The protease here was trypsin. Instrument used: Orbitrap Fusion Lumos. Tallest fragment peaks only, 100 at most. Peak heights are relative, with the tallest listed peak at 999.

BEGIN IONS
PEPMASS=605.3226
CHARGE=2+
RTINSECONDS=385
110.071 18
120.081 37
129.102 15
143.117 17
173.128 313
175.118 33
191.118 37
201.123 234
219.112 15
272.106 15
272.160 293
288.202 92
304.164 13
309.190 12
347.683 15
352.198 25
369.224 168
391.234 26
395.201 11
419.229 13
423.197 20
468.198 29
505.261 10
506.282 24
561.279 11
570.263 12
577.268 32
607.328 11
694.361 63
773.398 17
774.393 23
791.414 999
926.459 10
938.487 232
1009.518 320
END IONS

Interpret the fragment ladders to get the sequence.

Converting the precursor at m/z 605.3226 (2+) to neutral mass gives 1208.631 Da.

Reading from the C-terminal end, the y series starts at water plus a proton (19.018):
y1 175.118: +156.100 = R
y3 369.224: +194.106 = a mass that would fit P + P
y4 506.282: +137.058 = H
y5 607.328: +101.046 = T
y6 694.361: +87.033 = S
y7 791.414: +97.053 = P
y9 1009.518: +218.104 = a gap, perhaps A + F
Intact peptide (MH+) less the final y ion: 200.12 = a gap, perhaps L/I + S, or T + V

We read the b series from the N-terminus, starting from a proton (1.007):
b2 201.123: +200.116 = a gap, perhaps L/I + S, or T + V
b3 272.160: +71.037 = A
b4 419.229: +147.069 = F

That gives [200.116]AFPSTH[194.106]R; these steps do not settle the rest.

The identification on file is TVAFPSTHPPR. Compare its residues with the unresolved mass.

Gap 200.116 -> TV (200.116)
Gap 194.106 -> PP (194.106)
Its calculated mass is 1208.630 Da, and the precursor gives 1208.631.

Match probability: 99%
Explained peaks: imm H = 110.071, imm F = 120.081, a2 = 173.128, y1 = 175.118, int(AF-28) = 191.118, b2 = 201.123, int(AF) = 219.112, b3 = 272.160, y6^2 = 347.683, y3-17 = 352.198, y3 = 369.224, a4 = 391.234, b4 = 419.229, int(PSTH) = 423.197, y9^2 = 505.261, y4 = 506.282, y5 = 607.328, y6 = 694.361, y7-18 = 773.398, y7-17 = 774.393, y7 = 791.414, y9 = 1009.518